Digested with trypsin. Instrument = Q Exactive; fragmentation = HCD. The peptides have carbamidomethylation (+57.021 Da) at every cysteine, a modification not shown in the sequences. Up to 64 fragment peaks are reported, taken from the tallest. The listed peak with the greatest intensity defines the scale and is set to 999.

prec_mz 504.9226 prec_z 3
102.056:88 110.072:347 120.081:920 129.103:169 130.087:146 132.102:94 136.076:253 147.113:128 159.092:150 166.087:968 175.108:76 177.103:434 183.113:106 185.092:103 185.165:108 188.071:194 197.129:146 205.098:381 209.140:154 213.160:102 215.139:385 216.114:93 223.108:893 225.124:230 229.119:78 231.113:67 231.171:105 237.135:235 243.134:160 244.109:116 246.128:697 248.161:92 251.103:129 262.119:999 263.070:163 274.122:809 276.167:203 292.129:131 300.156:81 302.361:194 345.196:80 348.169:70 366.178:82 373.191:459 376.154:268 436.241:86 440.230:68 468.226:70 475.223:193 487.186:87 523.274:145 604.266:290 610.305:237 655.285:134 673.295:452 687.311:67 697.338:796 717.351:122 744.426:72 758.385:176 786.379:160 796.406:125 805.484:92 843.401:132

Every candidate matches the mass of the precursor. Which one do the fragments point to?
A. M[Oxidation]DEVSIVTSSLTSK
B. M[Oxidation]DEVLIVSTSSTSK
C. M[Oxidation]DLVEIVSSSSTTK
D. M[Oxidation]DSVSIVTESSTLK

Result: C, M[Oxidation]DLVEIVSSSSTTK.

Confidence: confident, 99%
Assigned peaks: 147.113 = y(1) | 248.161 = y(2) | 175.108 = y(3)++ | 436.241 = y(4) | 523.274 = y(5) | 610.305 = y(6) | 697.338 = y(7) | 796.406 = y(8) | 263.070 = b(2) | 376.154 = b(3) | 475.223 = b(4) | 604.266 = b(5) | 717.351 = b(6) | 129.103 = y(1)-H2O | 130.087 = y(1)-NH3 | 102.056 = immonium E